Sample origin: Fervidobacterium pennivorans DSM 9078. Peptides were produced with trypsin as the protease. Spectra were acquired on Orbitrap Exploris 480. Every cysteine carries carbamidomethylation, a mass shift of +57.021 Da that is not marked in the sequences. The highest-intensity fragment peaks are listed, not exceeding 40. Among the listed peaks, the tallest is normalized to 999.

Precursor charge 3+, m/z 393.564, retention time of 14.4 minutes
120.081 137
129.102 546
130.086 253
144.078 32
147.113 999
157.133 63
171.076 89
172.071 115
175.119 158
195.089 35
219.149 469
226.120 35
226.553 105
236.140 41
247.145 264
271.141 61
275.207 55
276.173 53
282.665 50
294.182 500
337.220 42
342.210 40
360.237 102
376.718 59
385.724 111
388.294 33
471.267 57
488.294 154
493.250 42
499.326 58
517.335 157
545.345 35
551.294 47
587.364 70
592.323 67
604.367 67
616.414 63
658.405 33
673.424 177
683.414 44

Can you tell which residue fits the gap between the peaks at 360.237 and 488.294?
The distance between the peaks is 128.057, which fits the residue mass of glutamine (Q), 128.059.

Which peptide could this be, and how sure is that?
VGHNLAVQGKR
Estimated probability: 99%

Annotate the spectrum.
175.119: y1, 360.237: y3, 488.294: y4, 587.364: y5, 294.182: y5^2+, 658.405: y6, 592.323: b6, 471.267: y4-17, 236.140: y4-17^2+, 129.102: a2
Likely also present: NGVEIKK (2+, m/z 394.24): 147.113: y1, 172.071: b2, 271.141: b3, 275.207: y2, 388.294: y3, 517.335: y4, 673.424: y6